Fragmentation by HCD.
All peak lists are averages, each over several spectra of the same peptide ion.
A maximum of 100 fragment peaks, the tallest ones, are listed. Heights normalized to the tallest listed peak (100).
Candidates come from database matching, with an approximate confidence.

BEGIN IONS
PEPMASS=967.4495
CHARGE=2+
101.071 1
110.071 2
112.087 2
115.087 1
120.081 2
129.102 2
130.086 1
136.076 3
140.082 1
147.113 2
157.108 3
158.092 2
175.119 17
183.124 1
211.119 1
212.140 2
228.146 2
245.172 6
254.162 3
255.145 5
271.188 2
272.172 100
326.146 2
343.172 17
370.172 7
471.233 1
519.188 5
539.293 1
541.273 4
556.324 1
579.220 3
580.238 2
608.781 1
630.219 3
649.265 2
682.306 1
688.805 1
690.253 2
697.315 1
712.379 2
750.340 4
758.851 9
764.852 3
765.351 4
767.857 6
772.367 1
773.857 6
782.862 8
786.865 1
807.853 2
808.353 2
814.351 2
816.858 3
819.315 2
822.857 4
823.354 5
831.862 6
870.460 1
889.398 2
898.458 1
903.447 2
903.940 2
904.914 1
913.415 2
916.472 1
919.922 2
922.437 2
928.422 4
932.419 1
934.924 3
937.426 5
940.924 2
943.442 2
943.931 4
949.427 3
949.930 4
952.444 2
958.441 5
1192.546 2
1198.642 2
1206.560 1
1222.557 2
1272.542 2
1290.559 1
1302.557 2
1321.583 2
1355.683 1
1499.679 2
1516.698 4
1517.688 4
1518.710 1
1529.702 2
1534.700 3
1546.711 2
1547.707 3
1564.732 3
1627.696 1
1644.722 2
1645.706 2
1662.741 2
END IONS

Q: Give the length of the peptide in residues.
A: Residues: 17.

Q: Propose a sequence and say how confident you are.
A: RADQIQWSAGIEPGDPR, carrying a potassium ion in place of a proton (+37.956 Da) at an undetermined site 99%

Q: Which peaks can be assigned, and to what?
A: 272.172: y(2), 175.119: y(1), 343.172: b(3), 370.172: y(3)-NH3, 831.862: b(15)++, 958.441: precursor-H2O++, 823.354: b(15)-NH3++, 255.145: y(2)-NH3, 822.857: b(15)-H2O++, 765.351: b(14)-H2O++, 541.273: y(5), 254.162: y(2)-H2O, 1547.707: b(14), 157.108: y(1)-H2O, 949.427: y(9), 112.087: R-NH3 immonium, 1645.706: b(15)-NH3, 228.146: b(2), 690.253: y(6)-H2O, 1529.702: b(14)-H2O, 326.146: b(3)-NH3, 158.092: y(1)-NH3, 1222.557: y(11), 712.379: b(6), 1644.722: b(15)-H2O, 889.398: y(16)++, 1662.741: b(15), 471.233: b(4), 697.315: b(12)++, 870.460: a(7), 898.458: b(7), 211.119: b(2)-NH3, 101.071: Q immonium, 688.805: b(12)-NH3++